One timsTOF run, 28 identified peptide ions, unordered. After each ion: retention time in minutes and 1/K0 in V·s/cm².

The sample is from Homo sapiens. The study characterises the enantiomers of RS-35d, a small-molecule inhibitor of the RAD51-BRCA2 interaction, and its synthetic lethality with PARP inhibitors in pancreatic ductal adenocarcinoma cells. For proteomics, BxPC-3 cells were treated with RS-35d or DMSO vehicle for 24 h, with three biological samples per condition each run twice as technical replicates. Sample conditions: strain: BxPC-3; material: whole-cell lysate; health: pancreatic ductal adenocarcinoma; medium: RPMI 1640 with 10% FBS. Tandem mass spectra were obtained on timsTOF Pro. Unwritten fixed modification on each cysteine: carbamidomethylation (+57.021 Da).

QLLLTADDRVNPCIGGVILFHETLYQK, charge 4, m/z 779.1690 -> 1/K0 1.037, RT 57.2 min
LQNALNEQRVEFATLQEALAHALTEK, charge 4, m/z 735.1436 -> 1/K0 0.979, RT 51.7 min
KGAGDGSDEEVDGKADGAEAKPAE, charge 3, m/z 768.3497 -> 1/K0 0.940, RT 15.1 min
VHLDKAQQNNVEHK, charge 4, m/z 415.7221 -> 1/K0 0.751, RT 7.8 min
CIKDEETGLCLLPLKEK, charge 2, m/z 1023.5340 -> 1/K0 1.182, RT 34.1 min
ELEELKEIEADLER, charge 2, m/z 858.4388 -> 1/K0 1.119, RT 45.2 min
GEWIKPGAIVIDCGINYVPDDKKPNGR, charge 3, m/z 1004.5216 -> 1/K0 1.033, RT 37.5 min
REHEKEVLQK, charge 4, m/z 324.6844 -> 1/K0 0.681, RT 7.2 min
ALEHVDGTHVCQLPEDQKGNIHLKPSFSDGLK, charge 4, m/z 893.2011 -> 1/K0 1.069, RT 29.6 min
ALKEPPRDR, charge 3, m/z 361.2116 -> 1/K0 0.748, RT 10.0 min
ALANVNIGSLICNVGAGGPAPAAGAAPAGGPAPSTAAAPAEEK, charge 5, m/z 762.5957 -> 1/K0 1.117, RT 47.5 min
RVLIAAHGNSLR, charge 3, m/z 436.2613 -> 1/K0 0.790, RT 16.1 min
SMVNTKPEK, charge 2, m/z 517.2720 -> 1/K0 0.848, RT 11.6 min
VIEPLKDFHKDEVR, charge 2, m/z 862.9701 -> 1/K0 1.102, RT 23.7 min
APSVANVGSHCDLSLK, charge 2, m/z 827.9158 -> 1/K0 1.112, RT 26.4 min
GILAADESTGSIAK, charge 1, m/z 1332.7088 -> 1/K0 1.245, RT 27.6 min
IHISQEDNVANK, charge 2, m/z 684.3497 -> 1/K0 0.949, RT 16.8 min
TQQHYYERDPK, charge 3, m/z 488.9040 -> 1/K0 0.779, RT 7.7 min
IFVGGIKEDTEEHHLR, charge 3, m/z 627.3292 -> 1/K0 0.907, RT 22.7 min
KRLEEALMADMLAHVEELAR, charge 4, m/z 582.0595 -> 1/K0 0.914, RT 50.9 min
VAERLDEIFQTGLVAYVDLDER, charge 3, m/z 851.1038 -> 1/K0 0.985, RT 58.8 min
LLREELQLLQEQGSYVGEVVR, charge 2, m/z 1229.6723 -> 1/K0 1.320, RT 47.8 min
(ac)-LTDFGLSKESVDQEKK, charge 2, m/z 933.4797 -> 1/K0 1.167, RT 13.9 min
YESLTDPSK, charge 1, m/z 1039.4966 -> 1/K0 1.247, RT 19.1 min
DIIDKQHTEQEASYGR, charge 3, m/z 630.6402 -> 1/K0 0.844, RT 19.5 min
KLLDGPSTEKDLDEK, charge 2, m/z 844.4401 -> 1/K0 1.070, RT 21.0 min
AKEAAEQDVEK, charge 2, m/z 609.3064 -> 1/K0 0.925, RT 10.6 min
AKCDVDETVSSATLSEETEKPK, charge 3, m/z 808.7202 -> 1/K0 1.051, RT 23.8 min